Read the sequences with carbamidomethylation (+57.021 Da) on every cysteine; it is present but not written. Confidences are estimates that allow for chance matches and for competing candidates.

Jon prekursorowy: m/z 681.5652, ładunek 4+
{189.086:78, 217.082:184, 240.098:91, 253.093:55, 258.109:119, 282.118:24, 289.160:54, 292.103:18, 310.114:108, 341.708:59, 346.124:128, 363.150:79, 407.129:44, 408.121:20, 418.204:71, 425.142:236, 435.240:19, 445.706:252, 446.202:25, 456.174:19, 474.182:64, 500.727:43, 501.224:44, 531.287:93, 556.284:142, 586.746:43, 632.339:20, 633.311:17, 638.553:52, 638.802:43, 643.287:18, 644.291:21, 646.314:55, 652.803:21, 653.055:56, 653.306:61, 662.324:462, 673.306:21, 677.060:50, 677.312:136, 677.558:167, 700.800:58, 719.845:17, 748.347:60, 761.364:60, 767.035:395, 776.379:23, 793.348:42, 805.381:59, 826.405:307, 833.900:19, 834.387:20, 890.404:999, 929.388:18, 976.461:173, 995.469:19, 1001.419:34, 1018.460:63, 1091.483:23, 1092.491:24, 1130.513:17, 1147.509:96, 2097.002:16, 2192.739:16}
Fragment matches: 341.708 y5 2+; 556.284 y9 2+; 662.324 y11 2+; 776.379 y13 2+; 833.900 y14 2+; 767.035 y20 3+; 805.381 y21 3+; 638.553 y22 4+; 652.803 y23 4+; 310.114 b3; 425.142 b4; 586.746 b11 2+; 643.287 b12 2+; 700.800 b13 2+; 292.103 b3-H2O; 407.129 b4-H2O; 282.118 a3; 677.060 prec-H2O 4+; 456.174 int PDNE; 638.802 y22 4+ M+1; 653.055 y23 4+ M+1; 653.306 y23 4+ M+2; 677.312 prec-H2O 4+ M+1; 677.558 prec-H2O 4+ M+2
Suggested sequence: N(deam)GHDPGRGHQDLDPDNEGELRHTR [0.90]
Modified residues: deamidation on N1
Molecular formula: C109H167N41O42
Precursor mass error: +4.6 ppm
Source protein: Zinc transporter ZIP10 (SLC39A10, Q9ULF5)
Protein's organism: Homo sapiens
Measured neutral mass: 2722.232 Da
Order not fixed by the main ion series: P5-Q10, P14-D15, N16-E19, L20-R24

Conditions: The sample comes from Homo sapiens. The proteins underwent trypsin digestion. Tandem mass spectra were obtained by HCD.